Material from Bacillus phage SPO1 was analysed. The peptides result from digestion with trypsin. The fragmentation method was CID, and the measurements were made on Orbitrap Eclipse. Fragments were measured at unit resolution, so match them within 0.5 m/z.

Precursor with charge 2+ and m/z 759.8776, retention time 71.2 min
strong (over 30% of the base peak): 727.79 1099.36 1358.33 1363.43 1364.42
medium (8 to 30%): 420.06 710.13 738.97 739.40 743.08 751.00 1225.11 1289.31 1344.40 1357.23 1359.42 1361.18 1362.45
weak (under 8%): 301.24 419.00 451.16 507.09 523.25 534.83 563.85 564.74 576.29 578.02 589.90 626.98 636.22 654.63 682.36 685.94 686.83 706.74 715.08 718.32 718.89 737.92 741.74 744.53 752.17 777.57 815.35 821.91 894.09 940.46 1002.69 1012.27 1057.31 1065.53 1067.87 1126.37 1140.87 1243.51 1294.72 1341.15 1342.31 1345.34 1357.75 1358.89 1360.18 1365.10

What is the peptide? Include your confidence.
[+304.2071]-DSSWGGYSVTR
Certainty: 0.99

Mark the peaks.
420.06: b1
507.09: b2
576.29: b3-H2O
682.36: y6
738.97: y7
751.00: precursor-H2O 2+
894.09: b6
1012.27: y9
1057.31: b7
1099.36: y10
1126.37: b8-H2O
1243.51: b9
1344.40: b10
1345.34: b10 M+1